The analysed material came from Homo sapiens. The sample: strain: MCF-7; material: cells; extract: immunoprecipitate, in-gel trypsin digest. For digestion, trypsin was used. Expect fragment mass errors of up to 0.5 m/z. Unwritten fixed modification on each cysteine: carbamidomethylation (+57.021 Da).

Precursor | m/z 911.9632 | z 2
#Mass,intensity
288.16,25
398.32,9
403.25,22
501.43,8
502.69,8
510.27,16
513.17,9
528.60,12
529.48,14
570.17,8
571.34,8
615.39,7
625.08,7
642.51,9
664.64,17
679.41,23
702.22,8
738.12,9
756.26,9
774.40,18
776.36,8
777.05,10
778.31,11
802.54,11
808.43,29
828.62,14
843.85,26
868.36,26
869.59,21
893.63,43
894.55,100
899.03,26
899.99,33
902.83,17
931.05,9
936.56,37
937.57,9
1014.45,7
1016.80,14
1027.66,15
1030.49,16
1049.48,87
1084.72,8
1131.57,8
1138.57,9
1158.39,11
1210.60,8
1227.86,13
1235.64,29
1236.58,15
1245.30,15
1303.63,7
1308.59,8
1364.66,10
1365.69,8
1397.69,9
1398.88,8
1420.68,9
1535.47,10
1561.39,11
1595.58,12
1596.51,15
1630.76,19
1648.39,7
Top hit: VQSGSESVIQE(me)YVDLR
Conf.: 80%
Fragment matches: 288.16: y2; 403.25: y3; 570.17: b6-H2O; 571.34: b6-NH3; 756.26: b8-H2O; 774.40: b8; 808.43: y6; 902.83: prec-H2O^2; 936.56: y7; 937.57: y7 iso1; 1049.48: y8; 1131.57: y9-NH3; 1235.64: y10; 1236.58: y10 iso1; 1303.63: b12-H2O; 1364.66: y11; 1365.69: y11 iso1; 1420.68: b13; 1630.76: b15-H2O